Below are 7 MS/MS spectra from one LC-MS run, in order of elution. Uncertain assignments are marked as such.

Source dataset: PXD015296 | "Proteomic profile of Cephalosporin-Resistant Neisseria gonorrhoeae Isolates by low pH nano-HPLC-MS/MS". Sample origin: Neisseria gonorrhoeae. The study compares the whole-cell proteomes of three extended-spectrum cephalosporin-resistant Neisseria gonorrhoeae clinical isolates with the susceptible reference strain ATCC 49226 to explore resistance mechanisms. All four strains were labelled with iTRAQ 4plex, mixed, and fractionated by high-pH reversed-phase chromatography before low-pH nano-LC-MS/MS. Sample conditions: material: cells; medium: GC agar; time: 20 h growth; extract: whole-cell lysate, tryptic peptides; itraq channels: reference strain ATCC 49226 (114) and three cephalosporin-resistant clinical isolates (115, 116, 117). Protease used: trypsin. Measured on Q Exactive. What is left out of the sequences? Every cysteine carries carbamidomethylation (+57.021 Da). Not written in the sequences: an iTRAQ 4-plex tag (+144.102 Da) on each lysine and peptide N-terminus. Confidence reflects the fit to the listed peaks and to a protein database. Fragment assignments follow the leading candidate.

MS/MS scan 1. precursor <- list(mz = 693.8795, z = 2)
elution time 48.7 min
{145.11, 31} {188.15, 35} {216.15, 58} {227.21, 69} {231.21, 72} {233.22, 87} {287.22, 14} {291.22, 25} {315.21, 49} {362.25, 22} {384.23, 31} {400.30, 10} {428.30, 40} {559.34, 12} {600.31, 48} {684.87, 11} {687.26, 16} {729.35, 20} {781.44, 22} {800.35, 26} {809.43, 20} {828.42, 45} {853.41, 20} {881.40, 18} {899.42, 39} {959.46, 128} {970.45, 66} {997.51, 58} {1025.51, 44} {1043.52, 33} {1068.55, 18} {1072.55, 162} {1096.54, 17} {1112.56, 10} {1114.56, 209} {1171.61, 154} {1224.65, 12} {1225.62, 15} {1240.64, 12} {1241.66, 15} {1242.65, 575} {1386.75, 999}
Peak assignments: 145.11 intact tag, 188.15 a1, 216.15 b1, 287.22 a2, 291.22 y1, 315.21 b2, 362.25 y2, 400.30 a3, 428.30 b3, 559.34 b4, 600.31 y4, 684.87 precursor-H2O++, 729.35 y5, 828.42 y6, 959.46 y7, 997.51 a8, 1025.51 b8, 1068.55 a9, 1072.55 y8, 1096.54 b9, 1171.61 y9, 1386.75 precursor
Best candidate: AVLMVESEAK with a sodium ion in place of a proton (+21.982 Da); the site is not settled (probable, 90%)

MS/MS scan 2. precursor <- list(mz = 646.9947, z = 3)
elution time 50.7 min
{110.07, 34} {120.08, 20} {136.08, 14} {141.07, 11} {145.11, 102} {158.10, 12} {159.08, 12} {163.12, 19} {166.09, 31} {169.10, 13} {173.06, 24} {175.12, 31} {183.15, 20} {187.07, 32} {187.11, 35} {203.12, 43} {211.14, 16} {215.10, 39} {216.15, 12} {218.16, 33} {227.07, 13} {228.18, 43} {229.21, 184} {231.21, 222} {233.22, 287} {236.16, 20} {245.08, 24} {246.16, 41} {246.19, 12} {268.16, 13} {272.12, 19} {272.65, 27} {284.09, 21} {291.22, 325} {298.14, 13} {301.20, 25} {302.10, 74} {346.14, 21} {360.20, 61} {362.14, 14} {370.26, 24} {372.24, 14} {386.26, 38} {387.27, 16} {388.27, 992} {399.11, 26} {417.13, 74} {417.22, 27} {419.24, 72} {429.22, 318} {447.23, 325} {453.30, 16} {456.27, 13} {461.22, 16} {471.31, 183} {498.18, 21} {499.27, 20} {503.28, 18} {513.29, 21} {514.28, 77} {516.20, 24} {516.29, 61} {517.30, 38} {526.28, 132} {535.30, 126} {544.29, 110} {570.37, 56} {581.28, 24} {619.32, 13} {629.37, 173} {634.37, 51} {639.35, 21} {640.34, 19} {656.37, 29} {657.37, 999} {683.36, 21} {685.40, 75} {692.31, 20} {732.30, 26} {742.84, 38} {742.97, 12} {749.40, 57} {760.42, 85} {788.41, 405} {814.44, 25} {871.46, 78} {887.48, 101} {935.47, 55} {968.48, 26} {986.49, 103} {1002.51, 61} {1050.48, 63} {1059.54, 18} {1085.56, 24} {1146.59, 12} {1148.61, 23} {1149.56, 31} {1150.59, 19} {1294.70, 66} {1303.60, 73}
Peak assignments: 145.11 intact tag, 159.08 internal-GE-CO, 173.06 internal-DG, 183.15 internal-PI-CO, 187.07 internal-GE, 187.11 internal-VD-CO, 211.14 internal-PI, 215.10 internal-VD, 218.16 a1, 227.07 internal-ED-H2O, 236.16 y3-CH4SO++, 245.08 internal-ED, 246.16 b1, 268.16 y3++, 272.12 internal-VDG, 284.09 internal-DGE-H2O, 291.22 y1, 302.10 internal-DGE, 346.14 internal-MVD, 360.20 b2, 362.14 internal-DVM(ox), 370.26 y2-H2O, 388.27 y2, 417.13 internal-DGED, 419.24 a3, 429.22 b3-H2O, 447.23 b3, 471.31 y3-CH4SO, 517.30 y3-H2O, 526.28 b4-H2O, 535.30 y3, 544.29 b4, 570.37 y4-CH4SO, 629.37 a5, 634.37 y4, 639.35 b5-H2O, 640.34 b5-NH3, 657.37 b5, 685.40 y5-CH4SO, 749.40 y5, 760.42 a6, 788.41 b6, 814.44 y6-CH4SO, 871.46 y7-CH4SO, 887.48 b7, 935.47 y7, 986.49 y8-CH4SO, 1002.51 b8, 1050.48 y8, 1085.56 y9-CH4SO, 1149.56 y9, 1303.60 b11
Best candidate: TNSPIMVDGEDVM(ox)PK as its M+2 isotope (secure, 99%)

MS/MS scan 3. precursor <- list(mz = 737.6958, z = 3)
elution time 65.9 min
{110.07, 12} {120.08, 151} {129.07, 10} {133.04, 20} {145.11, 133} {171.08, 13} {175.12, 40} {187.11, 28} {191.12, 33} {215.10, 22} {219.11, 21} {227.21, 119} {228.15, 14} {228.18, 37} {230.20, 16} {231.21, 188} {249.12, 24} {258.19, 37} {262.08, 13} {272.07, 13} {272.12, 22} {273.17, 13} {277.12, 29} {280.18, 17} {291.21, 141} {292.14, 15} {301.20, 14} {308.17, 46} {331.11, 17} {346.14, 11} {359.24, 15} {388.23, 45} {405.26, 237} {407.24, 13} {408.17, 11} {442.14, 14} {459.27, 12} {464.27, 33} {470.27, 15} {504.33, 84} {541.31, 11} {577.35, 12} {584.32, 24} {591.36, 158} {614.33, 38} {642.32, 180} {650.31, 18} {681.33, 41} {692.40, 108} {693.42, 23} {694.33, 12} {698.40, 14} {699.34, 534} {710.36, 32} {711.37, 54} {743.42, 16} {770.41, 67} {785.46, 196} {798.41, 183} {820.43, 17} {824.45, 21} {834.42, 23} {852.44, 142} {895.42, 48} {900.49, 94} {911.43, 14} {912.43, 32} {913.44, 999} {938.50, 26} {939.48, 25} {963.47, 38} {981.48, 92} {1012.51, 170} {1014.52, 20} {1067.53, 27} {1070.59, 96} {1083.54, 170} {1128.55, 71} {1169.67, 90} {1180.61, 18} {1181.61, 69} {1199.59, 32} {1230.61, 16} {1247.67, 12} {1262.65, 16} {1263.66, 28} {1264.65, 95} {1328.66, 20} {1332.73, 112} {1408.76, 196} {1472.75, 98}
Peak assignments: 120.08 F immonium, 133.04 C(cam) immonium, 145.11 intact tag, 187.11 internal-SV, 191.12 internal-AF-CO, 215.10 internal-VD, 219.11 internal-AF, 230.20 a1, 249.12 internal-FE-CO, 258.19 b1, 262.08 internal-CT, 272.12 internal-GVD, 277.12 internal-FE, 291.21 y1, 359.24 b2, 388.23 y2-NH3, 405.26 y2, 504.33 y3, 591.36 y4, 614.33 a5, 642.32 b5, 681.33 b6-H2O, 692.40 y5, 699.34 b6, 770.41 a7, 798.41 b7, 834.42 y6-H2O, 852.44 y6, 895.42 b8-H2O, 913.44 b8, 963.47 y7-H2O, 981.48 y7, 1012.51 b9, 1083.54 b10, 1128.55 y8, 1199.59 y9, 1230.61 b11
Best candidate: LTN(-nh3)GEGVDVAFECTSVNK (favoured, 70%)

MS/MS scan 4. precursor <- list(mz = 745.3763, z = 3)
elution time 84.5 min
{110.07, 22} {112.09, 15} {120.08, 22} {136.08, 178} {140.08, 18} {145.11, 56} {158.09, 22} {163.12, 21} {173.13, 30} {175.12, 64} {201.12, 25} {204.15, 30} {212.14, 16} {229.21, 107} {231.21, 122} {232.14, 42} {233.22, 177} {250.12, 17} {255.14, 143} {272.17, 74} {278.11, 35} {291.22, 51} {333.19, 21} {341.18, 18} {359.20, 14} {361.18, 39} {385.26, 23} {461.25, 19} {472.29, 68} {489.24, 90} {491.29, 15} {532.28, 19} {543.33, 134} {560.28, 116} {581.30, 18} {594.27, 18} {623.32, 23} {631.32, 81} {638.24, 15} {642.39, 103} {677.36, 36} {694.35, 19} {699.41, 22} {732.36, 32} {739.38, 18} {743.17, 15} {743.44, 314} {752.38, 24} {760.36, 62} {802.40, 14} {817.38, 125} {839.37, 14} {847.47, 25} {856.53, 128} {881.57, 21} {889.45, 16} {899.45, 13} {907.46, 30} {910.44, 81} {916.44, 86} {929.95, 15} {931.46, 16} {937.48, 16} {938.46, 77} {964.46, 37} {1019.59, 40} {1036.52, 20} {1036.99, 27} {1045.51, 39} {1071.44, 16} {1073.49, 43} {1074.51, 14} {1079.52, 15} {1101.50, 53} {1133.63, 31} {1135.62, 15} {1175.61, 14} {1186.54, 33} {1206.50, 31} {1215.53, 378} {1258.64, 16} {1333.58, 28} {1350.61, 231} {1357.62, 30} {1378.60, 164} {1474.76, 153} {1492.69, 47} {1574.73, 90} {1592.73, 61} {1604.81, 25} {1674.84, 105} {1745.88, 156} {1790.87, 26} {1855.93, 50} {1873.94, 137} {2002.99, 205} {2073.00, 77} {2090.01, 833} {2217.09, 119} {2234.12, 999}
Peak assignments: -
Best candidate: unidentified

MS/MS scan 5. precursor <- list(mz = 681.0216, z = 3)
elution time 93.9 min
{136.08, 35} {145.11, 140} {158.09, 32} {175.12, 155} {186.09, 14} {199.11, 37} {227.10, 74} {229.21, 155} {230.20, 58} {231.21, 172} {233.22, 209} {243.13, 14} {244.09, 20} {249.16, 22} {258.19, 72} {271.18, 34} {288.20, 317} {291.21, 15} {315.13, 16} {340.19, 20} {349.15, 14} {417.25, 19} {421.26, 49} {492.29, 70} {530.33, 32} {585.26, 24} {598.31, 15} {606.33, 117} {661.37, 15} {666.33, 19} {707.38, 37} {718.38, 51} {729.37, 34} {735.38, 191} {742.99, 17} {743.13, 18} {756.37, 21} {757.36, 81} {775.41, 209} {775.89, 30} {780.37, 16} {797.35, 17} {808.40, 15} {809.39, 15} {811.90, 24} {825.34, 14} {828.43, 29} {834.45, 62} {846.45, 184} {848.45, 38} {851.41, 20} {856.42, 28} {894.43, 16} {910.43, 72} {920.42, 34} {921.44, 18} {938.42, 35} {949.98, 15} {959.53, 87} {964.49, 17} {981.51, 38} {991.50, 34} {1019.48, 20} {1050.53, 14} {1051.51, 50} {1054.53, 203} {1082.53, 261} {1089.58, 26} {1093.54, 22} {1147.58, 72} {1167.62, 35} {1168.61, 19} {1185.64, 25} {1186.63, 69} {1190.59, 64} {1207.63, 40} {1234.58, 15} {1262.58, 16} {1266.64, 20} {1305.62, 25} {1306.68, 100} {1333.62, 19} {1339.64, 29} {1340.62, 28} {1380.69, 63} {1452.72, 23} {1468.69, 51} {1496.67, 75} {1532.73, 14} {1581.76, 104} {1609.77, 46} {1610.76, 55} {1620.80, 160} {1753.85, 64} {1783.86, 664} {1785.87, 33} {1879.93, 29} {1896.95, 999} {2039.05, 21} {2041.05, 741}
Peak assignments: 136.08 Y immonium, 145.11 intact tag, 158.09 y1-NH3, 175.12 y1, 186.09 internal-AGG, 230.20 a1, 258.19 b1, 271.18 y2-NH3, 288.20 y2, 340.19 internal-PEI, 349.15 internal-YAN, 417.25 y3, 421.26 b2, 492.29 b3, 530.33 y4, 606.33 b4, 661.37 y5, 729.37 a5, 757.36 b5, 775.41 y7, 828.43 y8-H2O, 846.45 y8, 856.42 b6, 959.53 y9, 1054.53 a8, 1082.53 b8, 1167.62 y11-H2O, 1168.61 y11-NH3, 1185.64 y11, 1266.64 b10, 1380.69 b12, 1532.73 y14-NH3, 1620.80 y15, 1753.85 b15, 1783.86 y16, 2041.05 precursor
Best candidate: LYANEVPEIAGGMLEIR + a sodium ion in place of a proton (+21.982 Da) (site open) (probable, 90%)

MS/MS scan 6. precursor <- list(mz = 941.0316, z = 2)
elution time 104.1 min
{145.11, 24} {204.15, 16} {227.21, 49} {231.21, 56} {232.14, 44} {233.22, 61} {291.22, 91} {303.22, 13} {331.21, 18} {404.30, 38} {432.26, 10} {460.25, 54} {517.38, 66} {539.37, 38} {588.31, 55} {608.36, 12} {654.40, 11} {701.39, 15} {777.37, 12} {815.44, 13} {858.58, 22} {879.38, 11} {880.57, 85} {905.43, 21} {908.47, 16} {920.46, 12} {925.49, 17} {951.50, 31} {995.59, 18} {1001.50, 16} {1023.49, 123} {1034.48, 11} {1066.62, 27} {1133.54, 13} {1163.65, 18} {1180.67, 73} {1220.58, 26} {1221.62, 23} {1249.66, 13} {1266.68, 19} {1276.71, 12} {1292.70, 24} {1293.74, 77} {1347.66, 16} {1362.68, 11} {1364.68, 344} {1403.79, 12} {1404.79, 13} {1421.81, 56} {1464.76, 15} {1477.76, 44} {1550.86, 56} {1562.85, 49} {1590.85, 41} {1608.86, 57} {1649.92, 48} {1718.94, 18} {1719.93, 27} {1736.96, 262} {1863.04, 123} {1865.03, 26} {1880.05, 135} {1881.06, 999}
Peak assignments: 145.11 intact tag, 204.15 a1, 232.14 b1, 291.22 y1, 303.22 a2, 331.21 b2, 404.30 y2, 432.26 a3, 460.25 b3, 517.38 y3, 588.31 b4, 701.39 b5, 815.44 b6, 858.58 y6, 995.59 y7, 1023.49 b8, 1066.62 y8, 1163.65 y9-NH3, 1180.67 y9, 1249.66 b10, 1293.74 y10, 1347.66 b11-NH3, 1364.68 b11, 1403.79 y11-H2O, 1404.79 y11-NH3, 1421.81 y11, 1477.76 b12, 1550.86 y12, 1562.85 a13, 1590.85 b13, 1649.92 y13, 1881.06 precursor
Best candidate: SVEQLNADLLDLLK with a sodium ion in place of a proton (+21.982 Da) (unlocalised) (probable, 90%)

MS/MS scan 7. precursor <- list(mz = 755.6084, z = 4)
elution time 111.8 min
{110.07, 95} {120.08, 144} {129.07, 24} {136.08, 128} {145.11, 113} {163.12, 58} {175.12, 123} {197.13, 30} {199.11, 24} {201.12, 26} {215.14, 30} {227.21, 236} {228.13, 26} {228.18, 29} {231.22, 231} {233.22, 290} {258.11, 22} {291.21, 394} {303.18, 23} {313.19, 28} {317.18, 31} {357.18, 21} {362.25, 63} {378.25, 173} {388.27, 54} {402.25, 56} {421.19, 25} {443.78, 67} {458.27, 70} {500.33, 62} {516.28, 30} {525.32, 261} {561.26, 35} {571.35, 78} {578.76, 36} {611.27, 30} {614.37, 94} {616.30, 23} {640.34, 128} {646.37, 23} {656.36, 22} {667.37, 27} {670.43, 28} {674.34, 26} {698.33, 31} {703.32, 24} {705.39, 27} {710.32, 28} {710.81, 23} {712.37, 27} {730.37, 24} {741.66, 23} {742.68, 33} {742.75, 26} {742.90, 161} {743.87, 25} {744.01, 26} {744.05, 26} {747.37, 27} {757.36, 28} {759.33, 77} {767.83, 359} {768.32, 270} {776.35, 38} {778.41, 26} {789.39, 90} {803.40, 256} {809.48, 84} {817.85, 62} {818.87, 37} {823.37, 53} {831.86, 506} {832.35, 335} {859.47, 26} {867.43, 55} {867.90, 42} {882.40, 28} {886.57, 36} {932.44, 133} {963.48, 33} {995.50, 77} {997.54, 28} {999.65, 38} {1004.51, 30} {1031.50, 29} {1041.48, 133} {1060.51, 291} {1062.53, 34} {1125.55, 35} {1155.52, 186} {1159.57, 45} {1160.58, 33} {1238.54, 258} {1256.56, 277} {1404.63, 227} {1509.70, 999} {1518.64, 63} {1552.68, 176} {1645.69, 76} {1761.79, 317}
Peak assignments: 110.07 H immonium, 120.08 F immonium, 129.07 internal-GA, 136.08 Y immonium, 145.11 intact tag, 201.12 internal-TV, 228.13 internal-QV, 258.11 internal-GAE, 291.21 y1, 303.18 b2, 357.18 internal-VGAE, 378.25 y2, 402.25 b3, 516.28 b4, 525.32 y3, 640.34 y4, 710.32 b12++, 759.33 b13-NH3++, 767.83 b13++, 789.39 b7, 803.40 y5, 831.86 b14++, 932.44 y6, 1041.48 b9, 1060.51 y8, 1155.52 b10, 1159.57 y9, 1238.54 b11-H2O, 1256.56 b11, 1645.69 b14-NH3, 1761.79 b15
Best candidate: GTVNSADHDNTYDQVVVGAEYDFSK (favoured, 80%) / GTVDSANHDNTYDQVVVGAEYDFSK (outside chance, 5%)